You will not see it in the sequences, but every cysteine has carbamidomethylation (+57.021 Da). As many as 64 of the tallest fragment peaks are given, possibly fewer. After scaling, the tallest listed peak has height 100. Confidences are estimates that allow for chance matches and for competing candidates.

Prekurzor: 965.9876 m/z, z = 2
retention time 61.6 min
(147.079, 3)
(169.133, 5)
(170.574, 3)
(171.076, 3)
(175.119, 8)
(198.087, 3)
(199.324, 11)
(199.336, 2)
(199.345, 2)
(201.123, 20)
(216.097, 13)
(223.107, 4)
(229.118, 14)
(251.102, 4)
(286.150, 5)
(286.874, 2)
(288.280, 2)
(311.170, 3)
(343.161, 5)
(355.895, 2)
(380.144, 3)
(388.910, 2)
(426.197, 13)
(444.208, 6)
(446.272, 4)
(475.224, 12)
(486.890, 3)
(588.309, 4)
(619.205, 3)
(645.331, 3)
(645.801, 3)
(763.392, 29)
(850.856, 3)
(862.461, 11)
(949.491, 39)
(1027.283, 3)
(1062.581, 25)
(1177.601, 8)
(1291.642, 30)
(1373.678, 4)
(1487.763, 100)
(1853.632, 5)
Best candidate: DLNTPVNDLSVTSESALR [99%]
Mods: none; Precursor mass error: -1.9 ppm; Intensity explained: 78%; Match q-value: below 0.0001; Source protein: Small integral membrane protein 12 (G4VJX3); Residues: 64-81; Taxon: Schistosoma mansoni
Interpreted peaks: 175.12 -> y1 +R; 446.27 -> y4 +SAL; 763.39 -> y7 +TSE; 862.46 -> y8 +V; 949.49 -> y9 +S; 1062.58 -> y10 +L; 1177.60 -> y11 +D; 1291.64 -> y12 +N; 1487.76 -> y14 +PV; 229.12 -> b2 +DL; 343.16 -> b3 +N; 444.21 -> b4 +T; 1373.68 -> y13-17; 426.20 -> b4-18; 201.12 -> a2; 198.09 -> NT-18 internal; 216.10 -> NT internal; 311.17 -> PVN internal

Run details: organism=Schistosoma mansoni. Sample conditions: material: esophageal fragment of adult worm; time: adult, 45 days after mouse infection. The proteins were cleaved with trypsin. MS instrument: Q Exactive HF.